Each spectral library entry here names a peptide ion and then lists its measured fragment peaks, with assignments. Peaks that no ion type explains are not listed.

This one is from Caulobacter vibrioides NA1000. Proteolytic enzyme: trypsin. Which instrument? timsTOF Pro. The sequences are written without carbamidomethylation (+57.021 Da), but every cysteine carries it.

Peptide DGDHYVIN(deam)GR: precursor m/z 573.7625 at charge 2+
232.140 [0.105] y2;
253.094 [0.017] int. DH;
301.127 [0.018] int. HY;
347.168 [0.139] y3;
397.147 [0.120] a4;
407.134 [0.021] b4-H2O;
425.139 [0.181] b4;
460.254 [0.143] y4;
516.250 [0.080] y9²⁺;
559.319 [0.236] y5;
560.209 [0.119] a5;
588.206 [0.126] b5;
659.281 [0.023] a6;
669.260 [0.025] b6-H2O;
687.271 [0.135] b6;
722.383 [0.264] y6;
800.351 [0.064] b7;
859.441 [0.197] y7;
915.382 [0.042] b8;
1146.519 [1.000] precursor
Match probability: 0.99

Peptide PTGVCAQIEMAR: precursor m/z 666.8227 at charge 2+
238.116 [0.022] b3-H2O;
256.126 [0.024] b3;
327.201 [0.095] a4;
355.195 [0.101] b4;
360.134 [0.034] int. CAQ;
377.196 [0.035] y3;
506.239 [0.113] y4;
515.225 [0.085] b5;
586.268 [0.036] b6;
618.300 [0.023] y11²⁺;
619.325 [0.054] y5;
714.321 [0.025] b7;
747.381 [0.135] y6;
818.418 [0.178] y7;
961.424 [0.034] y8-NH3;
978.449 [0.252] y8;
1077.524 [0.021] y9;
1078.524 [0.026] y9 13C;
1134.540 [0.190] y10;
1217.577 [0.019] y11-H2O;
1235.582 [0.062] y11;
1332.641 [1.000] precursor
Match probability: 0.99

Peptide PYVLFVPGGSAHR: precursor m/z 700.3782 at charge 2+
233.124 [0.058] a2;
261.121 [0.251] b2;
332.203 [0.026] a3;
360.193 [0.315] b3;
445.281 [0.050] a4;
473.277 [0.109] b4;
592.344 [0.047] a5;
620.344 [0.196] b5;
664.316 [0.085] y7-NH3;
681.340 [1.000] y7;
691.373 [0.032] precursor-H2O²⁺;
691.410 [0.074] a6;
719.408 [0.051] b6;
780.404 [0.323] y8;
927.475 [0.335] y9;
1040.564 [0.125] y10;
1225.633 [0.025] b12;
1302.682 [0.051] y12
Match probability: 0.99

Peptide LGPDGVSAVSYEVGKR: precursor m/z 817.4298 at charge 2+
270.107 [0.043] int. GPD;
272.125 [0.019] int. DGV;
360.235 [0.034] y3;
369.177 [0.035] int. PDGV;
383.196 [0.030] b4;
422.204 [0.031] b5-H2O;
459.301 [0.021] y4;
511.287 [0.089] a6;
521.272 [0.026] b6-H2O;
539.282 [0.113] b6;
626.313 [0.043] b7;
626.339 [0.036] y12²⁺;
796.427 [0.051] b9;
808.930 [0.050] precursor-NH3²⁺;
838.442 [0.103] y7;
937.521 [0.047] y8;
1008.545 [0.075] y9;
1095.581 [0.257] y10;
1251.673 [0.139] y12;
1463.743 [0.238] y14;
1520.772 [0.135] y15;
1633.856 [1.000] precursor
Match probability: 0.99